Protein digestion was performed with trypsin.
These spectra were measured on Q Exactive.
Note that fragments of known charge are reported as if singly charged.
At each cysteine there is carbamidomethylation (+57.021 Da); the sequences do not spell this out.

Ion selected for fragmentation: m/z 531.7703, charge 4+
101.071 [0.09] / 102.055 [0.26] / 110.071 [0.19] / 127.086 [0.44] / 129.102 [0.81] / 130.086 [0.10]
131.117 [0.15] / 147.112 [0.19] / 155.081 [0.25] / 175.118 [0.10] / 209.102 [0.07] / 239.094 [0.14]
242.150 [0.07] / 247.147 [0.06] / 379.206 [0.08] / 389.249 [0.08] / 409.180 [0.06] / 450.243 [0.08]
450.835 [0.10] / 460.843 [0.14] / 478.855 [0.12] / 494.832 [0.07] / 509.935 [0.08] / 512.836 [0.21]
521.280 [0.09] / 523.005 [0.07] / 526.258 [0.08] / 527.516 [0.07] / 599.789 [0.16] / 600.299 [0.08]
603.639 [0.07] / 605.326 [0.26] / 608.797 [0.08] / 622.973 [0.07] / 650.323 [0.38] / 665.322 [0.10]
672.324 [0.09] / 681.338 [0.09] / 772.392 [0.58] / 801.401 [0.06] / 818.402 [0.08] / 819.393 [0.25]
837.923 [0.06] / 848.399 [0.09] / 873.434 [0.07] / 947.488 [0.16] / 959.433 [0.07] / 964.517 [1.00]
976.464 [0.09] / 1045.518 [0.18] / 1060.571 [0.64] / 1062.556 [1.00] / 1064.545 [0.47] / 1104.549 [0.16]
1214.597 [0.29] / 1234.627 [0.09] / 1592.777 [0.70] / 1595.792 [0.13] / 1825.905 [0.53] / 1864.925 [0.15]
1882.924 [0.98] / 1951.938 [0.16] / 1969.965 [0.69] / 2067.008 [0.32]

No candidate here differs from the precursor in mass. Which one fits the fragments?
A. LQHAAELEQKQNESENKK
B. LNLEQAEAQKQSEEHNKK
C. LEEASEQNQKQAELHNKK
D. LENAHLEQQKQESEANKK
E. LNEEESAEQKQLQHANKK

It is A, LQHAAELEQKQNESENKK. In terms of matched b and y ions, the counts are 15 for A, 2 for B, 2 for C, 2 for D and 2 for E.

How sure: 0.99
Marked peaks:
| m/z | ion |
|---|---|
| 101.071 | Q immonium |
| 102.055 | E immonium |
| 110.071 | H immonium |
| 129.102 | y1-H2O |
| 130.086 | y1-NH3 |
| 147.112 | y1 |
| 242.150 | b2 |
| 379.206 | b3 |
| 389.249 | y3 |
| 409.180 | internal HAAE |
| 450.243 | b4 |
| 521.280 | b5 |
| 527.516 | p-NH3^4+ |
| 605.326 | y5 |
| 650.323 | b6 |
| 672.324 | y11-H2O^2+ |
| 681.338 | y11^2+ |
| 837.923 | y14^2+ |
| 848.399 | y7 |
| 873.434 | y15^2+ |
| 959.433 | y8-NH3 |
| 976.464 | y8 |
| 1104.549 | y9 |
| 1214.597 | y10-H2O |
| 1864.925 | y16-H2O |
| 1882.924 | y16 |